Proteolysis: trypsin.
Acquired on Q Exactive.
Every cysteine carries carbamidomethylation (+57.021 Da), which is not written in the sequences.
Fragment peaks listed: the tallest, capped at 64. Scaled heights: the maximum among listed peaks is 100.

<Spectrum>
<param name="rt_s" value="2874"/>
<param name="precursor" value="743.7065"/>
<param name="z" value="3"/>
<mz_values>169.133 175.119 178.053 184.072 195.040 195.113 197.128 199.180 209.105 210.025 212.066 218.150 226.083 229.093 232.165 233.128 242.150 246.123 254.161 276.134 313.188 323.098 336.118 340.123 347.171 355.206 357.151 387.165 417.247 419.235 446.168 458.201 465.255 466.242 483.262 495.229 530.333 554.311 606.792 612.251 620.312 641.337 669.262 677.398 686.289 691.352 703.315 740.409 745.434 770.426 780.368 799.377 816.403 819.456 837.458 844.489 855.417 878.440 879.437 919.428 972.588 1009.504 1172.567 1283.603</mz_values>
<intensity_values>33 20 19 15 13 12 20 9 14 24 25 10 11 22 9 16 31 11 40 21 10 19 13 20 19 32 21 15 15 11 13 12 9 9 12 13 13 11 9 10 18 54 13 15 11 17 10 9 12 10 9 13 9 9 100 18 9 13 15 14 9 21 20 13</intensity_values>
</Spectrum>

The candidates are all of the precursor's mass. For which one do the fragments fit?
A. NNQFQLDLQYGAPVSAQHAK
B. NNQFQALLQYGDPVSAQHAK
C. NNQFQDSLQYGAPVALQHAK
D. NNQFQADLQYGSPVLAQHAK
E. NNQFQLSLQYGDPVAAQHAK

Select B (NNQFQALLQYGDPVSAQHAK). b and y ions that find a matching peak: 10 for A, 14 for B, 5 for C, 7 for D and 6 for E.

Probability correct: 99%
Fragment ions: 169.133: int. PV-CO, 197.128: int. PV, 209.105: int. HA, 212.066: b2-NH3, 218.150: y2, 229.093: b2, 242.150: int. LQ, 276.134: int. QF, 313.188: int. QAL, 336.118: int. YGD, 340.123: b3-NH3, 347.171: int. FQA, 355.206: y3, 357.151: b3, 419.235: y8++, 465.255: y4-H2O, 466.242: y4-NH3, 483.262: y4, 554.311: y5, 620.312: int. PVSAQH, 641.337: y6, 686.289: b6-NH3, 703.315: b6, 740.409: y7, 799.377: b7-NH3, 816.403: b7, 819.456: y8-H2O, 837.458: y8, 1009.504: y10, 1172.567: y11, 1283.603: y12-NH3